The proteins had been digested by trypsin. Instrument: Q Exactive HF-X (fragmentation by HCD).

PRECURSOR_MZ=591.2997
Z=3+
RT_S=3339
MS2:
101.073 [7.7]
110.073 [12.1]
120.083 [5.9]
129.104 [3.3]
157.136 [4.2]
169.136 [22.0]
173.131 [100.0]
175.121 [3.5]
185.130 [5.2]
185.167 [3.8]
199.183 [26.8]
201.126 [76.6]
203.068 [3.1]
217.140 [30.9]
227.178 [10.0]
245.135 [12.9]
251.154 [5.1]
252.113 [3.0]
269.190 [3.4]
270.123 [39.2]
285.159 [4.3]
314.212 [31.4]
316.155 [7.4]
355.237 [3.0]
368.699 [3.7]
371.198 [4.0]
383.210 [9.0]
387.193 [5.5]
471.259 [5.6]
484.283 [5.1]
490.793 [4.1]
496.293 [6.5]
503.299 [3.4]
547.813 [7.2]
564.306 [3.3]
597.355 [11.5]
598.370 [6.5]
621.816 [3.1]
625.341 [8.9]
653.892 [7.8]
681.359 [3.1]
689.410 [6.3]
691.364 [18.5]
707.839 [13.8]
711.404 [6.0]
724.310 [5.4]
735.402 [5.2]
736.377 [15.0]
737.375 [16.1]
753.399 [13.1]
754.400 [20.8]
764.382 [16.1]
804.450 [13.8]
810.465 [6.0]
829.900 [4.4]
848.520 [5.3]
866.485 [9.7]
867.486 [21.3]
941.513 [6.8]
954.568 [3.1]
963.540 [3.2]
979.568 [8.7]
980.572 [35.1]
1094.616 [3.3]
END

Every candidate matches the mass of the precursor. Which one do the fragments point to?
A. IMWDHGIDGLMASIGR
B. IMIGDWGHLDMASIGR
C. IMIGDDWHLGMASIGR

IMIGDDWHLGMASIGR, listed as C. b and y ions with a match: 6 for A, 7 for B and 11 for C.

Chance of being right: 99%
Explained peaks: y1 = 175.121, y5 = 503.299, y7 = 691.364, y8 = 804.450, y9 = 941.513, y9²⁺ = 471.259, y10²⁺ = 564.306, y11²⁺ = 621.816, y13²⁺ = 707.839, y14²⁺ = 764.382, y15²⁺ = 829.900, b2 = 245.135, a2 = 217.140, Imm-H = 110.073